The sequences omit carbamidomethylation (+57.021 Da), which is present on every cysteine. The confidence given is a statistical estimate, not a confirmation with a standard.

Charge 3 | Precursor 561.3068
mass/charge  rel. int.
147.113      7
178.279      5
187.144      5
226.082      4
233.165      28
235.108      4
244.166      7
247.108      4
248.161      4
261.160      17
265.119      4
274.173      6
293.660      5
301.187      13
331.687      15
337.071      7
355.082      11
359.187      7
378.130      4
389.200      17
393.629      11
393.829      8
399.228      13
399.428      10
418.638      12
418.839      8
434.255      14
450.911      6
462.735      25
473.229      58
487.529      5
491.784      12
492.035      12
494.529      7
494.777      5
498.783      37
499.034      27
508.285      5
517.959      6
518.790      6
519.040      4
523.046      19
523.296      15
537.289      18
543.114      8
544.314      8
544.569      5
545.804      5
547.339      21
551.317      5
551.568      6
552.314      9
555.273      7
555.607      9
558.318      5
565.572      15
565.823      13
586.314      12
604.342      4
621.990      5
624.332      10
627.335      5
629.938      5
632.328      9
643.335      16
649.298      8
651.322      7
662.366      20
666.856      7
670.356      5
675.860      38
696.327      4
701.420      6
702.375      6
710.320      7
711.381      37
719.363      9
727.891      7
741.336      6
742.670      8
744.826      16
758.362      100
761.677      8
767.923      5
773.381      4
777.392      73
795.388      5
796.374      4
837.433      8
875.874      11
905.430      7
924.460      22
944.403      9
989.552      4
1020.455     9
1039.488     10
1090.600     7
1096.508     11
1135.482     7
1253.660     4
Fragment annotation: 147.113: y1 +K; 248.161: y2 +T; 989.552: y8; 1090.600: y9 +T; 545.804: y9++; 1253.660: y10 +Y; 627.335: y10++; 675.860: y11++ +P; 450.911: y11+++; 711.381: y12++ +A; 767.923: y13++ +L; 261.160: b2 +FL; 537.289: y9-NH3++; 666.856: y11-H2O++; 702.375: y12-H2O++; 233.165: a2
Best match: FLAPYTTFSRIHTK
Match probability: 0.99
Modified residues: none | Calculated monoisotopic mass: 1680.8988 Da | Mass error: -0.1 ppm | Bonds covered: 8 of 13 | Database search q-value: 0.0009 | Species: Homo sapiens | Precursor neutral mass: 1680.899 Da

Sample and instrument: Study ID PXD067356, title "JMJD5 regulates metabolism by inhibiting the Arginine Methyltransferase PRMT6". The study's record names Homo sapiens and Mus musculus. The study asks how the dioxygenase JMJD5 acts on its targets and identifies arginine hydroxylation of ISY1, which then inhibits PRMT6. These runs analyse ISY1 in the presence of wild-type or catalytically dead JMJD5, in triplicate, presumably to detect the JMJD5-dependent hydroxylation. Conditions of this sample: genotype: JMJD5 catalytically dead mutant. Enzyme used for proteolysis: trypsin. Instrument: Orbitrap Fusion Lumos (fragmentation by HCD).